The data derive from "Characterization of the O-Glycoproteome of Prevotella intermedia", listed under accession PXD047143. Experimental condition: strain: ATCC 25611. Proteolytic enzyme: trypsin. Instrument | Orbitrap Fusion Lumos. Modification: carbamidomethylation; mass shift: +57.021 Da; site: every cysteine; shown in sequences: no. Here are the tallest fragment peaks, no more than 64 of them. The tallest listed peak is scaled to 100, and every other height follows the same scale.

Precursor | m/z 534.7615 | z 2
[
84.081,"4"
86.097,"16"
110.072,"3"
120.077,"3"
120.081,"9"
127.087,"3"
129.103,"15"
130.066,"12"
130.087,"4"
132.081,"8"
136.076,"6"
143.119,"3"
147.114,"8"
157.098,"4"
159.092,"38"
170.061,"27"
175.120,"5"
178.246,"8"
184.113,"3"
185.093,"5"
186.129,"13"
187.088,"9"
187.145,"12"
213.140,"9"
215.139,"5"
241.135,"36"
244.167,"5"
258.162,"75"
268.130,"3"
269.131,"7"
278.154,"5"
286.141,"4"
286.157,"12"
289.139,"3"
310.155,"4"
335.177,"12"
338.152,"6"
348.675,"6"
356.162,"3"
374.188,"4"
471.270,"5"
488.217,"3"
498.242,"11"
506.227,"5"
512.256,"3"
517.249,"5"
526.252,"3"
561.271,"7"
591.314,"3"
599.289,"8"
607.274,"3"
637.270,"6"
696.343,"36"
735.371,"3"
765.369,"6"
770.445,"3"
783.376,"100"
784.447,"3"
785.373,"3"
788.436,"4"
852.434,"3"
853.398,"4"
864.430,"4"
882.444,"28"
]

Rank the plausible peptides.
1. WVSPTYGMK | high

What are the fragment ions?
y1 (147.114), y2 (278.154), y3 (335.177), y4 (498.242), y5 (599.289), y6 (696.343), y6++ (348.675), y7 (783.376), y8 (882.444), b2 (286.157), y1-H2O (129.103), y1-NH3 (130.087), y7-H2O (765.369), y8-H2O (864.430), a2 (258.162), precursor-NH3++ (526.252), int SP-CO (157.098), int SP (185.093), int SPT-H2O (268.130), int SPT (286.141), Imm-K-NH3 (84.081), Imm-Y (136.076), Imm-W (159.092)

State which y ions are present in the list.
y1, y2, y3, y4, y5, y6, y7 and y8.

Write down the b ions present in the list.
b2.

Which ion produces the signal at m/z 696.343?
Identity of m/z 696.343: y6 - the last 6 residues (PTYGMK), charge 1+.